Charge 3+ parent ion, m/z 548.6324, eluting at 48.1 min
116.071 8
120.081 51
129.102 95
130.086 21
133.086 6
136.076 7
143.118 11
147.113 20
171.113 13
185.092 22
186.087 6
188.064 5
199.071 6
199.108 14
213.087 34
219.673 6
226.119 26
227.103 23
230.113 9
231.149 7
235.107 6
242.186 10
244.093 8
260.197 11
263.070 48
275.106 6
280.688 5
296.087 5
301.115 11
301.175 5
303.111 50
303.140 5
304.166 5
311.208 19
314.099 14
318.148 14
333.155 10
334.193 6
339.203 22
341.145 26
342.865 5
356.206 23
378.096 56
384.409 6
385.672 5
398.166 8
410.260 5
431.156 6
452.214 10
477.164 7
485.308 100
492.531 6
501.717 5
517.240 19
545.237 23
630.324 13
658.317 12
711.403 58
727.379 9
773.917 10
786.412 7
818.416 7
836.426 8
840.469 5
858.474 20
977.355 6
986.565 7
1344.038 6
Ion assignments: {"y5": 485.308, "y1-H2O": 129.102, "y7": 711.403, "imm(F)": 120.081, "b2": 213.087, "internal PGA": 226.119, "b3": 341.145, "b5": 545.237, "internal PE": 227.103, "y7++": 356.206, "internal PGAI": 339.203, "a2": 185.092, "y1-NH3": 130.086, "y8": 858.474, "y1": 147.113, "a5": 517.240, "internal PE-CO": 199.108, "a6": 630.324, "b6": 658.317, "internal DQG": 301.115, "y2": 260.197, "internal PEPGA": 452.214, "y2-H2O": 242.186, "internal QGF": 333.155, "y14++": 773.917, "b4": 398.166, "internal DQ": 244.093, "y9": 986.565, "b7": 786.412, "internal QG": 186.087, "y8-H2O": 840.469}
Candidate: PDQGFIKFPEPGAIK (prob. 0.99)
Explained intensity: 64%
Bonds covered: 11 of 14
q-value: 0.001
Neutral mass: 1642.875 Da
Peptide ends: one end was not made by the enzyme

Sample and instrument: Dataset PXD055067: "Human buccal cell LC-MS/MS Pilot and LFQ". Sample source (organism): Homo sapiens. Experimental condition: material: buccal epithelial cells; clinical group: healthy control. The digesting enzyme was trypsin. Instrument used: Q Exactive HF-X. Fragmentation used: HCD.